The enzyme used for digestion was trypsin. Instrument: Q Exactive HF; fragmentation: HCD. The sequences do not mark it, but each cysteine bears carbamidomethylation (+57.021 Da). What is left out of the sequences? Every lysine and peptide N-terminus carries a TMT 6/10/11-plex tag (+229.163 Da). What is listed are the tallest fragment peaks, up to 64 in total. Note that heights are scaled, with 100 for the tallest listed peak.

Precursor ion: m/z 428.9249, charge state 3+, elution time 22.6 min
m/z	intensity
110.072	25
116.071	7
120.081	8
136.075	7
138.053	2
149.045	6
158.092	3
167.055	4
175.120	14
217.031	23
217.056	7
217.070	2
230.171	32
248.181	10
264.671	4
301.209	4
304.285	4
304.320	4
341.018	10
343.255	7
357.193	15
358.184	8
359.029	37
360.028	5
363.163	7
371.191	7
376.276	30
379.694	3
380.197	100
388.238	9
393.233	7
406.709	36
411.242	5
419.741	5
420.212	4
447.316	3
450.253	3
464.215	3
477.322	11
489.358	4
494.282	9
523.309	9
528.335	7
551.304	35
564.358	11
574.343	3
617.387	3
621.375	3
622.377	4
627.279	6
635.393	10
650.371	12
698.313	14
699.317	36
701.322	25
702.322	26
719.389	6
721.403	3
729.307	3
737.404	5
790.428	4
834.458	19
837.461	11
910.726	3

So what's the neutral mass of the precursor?
Evaluating 3 × (m/z − 1.00728) gives 1283.753 Da.

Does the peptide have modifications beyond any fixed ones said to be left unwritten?
No, none to report.

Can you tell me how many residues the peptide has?
8 residues in total.

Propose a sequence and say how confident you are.
ASYVASTK (99%)

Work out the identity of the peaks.
mz,ion
551.30,b3
230.17,tag ion
376.28,y1
650.37,b4
477.32,y2
564.36,y3
635.39,y4
388.24,b2
523.31,a3
136.08,Imm-Y
301.21,b1
622.38,a4
790.43,b6-H2O
617.39,y4-H2O
721.40,b5

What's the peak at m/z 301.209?
The ion observed at m/z 301.209 is b1. It represents the first residue (A), charge 1+.